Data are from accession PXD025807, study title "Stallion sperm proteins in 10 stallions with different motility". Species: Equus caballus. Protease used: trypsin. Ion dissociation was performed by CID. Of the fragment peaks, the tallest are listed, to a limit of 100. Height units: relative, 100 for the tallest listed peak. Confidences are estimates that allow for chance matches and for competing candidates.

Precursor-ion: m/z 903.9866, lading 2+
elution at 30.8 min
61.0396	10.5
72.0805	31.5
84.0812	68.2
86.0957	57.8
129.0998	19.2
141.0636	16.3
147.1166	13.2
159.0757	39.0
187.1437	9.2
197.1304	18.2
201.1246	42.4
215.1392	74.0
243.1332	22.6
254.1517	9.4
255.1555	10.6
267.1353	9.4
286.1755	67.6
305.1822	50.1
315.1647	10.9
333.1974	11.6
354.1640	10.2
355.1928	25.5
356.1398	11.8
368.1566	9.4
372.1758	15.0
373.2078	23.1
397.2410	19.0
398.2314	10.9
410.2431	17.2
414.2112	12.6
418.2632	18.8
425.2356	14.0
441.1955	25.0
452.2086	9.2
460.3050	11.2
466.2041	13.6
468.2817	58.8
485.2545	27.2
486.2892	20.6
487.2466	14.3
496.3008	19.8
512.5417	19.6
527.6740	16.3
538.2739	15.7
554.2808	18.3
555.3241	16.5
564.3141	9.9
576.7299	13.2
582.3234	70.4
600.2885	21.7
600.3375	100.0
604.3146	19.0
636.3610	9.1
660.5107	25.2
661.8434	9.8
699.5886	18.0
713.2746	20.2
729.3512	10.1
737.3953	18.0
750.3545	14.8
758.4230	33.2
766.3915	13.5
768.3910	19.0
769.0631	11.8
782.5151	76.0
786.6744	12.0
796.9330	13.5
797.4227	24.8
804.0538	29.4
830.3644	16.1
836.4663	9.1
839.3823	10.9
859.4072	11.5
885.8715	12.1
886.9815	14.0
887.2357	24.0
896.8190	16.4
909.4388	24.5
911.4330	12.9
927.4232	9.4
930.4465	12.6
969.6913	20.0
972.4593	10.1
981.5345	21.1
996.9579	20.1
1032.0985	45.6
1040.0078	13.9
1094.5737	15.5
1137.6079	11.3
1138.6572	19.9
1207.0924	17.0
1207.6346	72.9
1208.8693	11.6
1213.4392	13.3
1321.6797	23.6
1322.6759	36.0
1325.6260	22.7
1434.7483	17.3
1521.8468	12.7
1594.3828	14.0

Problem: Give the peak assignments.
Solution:
- y3, 305.1822
- y4, 418.2632
- y9, 981.5345
- y11, 1207.6346
- y11++, 604.3146
- y12, 1321.6797
- y13, 1434.7483
- y15++, 796.9330
- b2, 215.1392
- b3, 286.1755
- b4, 373.2078
- b5, 486.2892
- b6, 600.3375
- b2-H2O, 197.1304
- b4-H2O, 355.1928
- b5-H2O, 468.2817
- b6-H2O, 582.3234
- a2, 187.1437
- int. SLN, 315.1647
- imm(K-NH3), 84.0812
- imm(L/I), 86.0957
- y12 iso1, 1322.6759

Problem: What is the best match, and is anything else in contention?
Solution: TLASLNPESCLFIIASK
Match probability: 99%
Next best: n/a

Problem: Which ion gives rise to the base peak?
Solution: The peak at m/z 600.3375 belongs to b6, i.e. the first 6 residues (TLASLN), charge 1+.

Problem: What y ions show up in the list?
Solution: y3, y4, y9, y11, y12, y13 and y15.

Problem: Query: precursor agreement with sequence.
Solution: With a calculated m/z of 903.9871, the error comes to -0.6 ppm.